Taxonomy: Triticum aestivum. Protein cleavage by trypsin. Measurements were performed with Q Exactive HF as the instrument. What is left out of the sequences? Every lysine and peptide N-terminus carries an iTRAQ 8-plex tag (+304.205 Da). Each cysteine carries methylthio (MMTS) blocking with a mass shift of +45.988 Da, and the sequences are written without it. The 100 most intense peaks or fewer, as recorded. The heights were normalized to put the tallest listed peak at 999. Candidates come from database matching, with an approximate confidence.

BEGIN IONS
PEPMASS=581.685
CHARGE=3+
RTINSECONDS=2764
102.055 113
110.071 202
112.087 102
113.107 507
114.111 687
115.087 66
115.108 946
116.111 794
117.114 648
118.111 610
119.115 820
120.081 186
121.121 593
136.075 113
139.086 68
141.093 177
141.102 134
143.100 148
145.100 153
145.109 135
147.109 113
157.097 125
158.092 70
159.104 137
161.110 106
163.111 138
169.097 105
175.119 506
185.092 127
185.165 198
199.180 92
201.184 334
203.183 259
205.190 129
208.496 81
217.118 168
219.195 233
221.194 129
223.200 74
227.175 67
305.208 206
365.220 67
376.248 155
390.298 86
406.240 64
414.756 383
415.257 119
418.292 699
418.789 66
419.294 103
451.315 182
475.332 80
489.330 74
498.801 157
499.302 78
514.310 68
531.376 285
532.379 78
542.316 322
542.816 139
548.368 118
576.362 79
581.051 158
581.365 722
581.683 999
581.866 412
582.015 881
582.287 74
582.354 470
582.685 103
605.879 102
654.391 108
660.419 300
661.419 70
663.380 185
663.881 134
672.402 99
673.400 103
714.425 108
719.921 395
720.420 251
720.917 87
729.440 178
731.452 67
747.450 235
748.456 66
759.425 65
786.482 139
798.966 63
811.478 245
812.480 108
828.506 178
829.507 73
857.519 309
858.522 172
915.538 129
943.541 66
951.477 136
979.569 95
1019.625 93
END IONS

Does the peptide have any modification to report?
Nope.

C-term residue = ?
R, that is, arginine.

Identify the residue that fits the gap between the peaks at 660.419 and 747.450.
The observed gap, 87.031, agrees with the residue mass of serine (S), 87.032.

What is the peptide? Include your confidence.
- LIESPAPSIISRR	99%

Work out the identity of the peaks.
581.683 parent+++, 115.108 tag reporter, 582.015 parent+++ isotope, 119.115 tag reporter, 116.111 tag reporter, 418.292 b1, 114.111 tag reporter, 117.114 tag reporter, 118.111 tag reporter, 121.121 tag reporter, 113.107 tag reporter, 175.119 y1, 582.354 parent+++ 2nd isotope, 414.756 y7++, 542.316 y10++, 660.419 b3, 531.376 b2, 811.478 y7-NH3, 747.450 b4, 663.380 y12++, 828.506 y7, 729.440 b4-H2O, 498.801 y9++, 542.816 y10++ isotope, 663.881 y12++ isotope, 915.538 b6, 415.257 y7++ isotope, 102.055 imm E, 812.480 y7-NH3 isotope, 714.425 y6-NH3, 654.391 PSIISR internal, 582.685 parent+++ 3rd isotope, 419.294 b1 isotope, 112.087 imm R-NH3, 979.569 y9-NH3, 390.298 a1, 499.302 y9++ isotope, 532.379 b2 isotope, 829.507 y7 isotope, 158.092 y1-NH3, 661.419 b3 isotope, 514.310 y4-NH3, 731.452 y6, 748.456 b4 isotope, 406.240 y7-NH3++

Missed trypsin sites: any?
missed=1; after R12.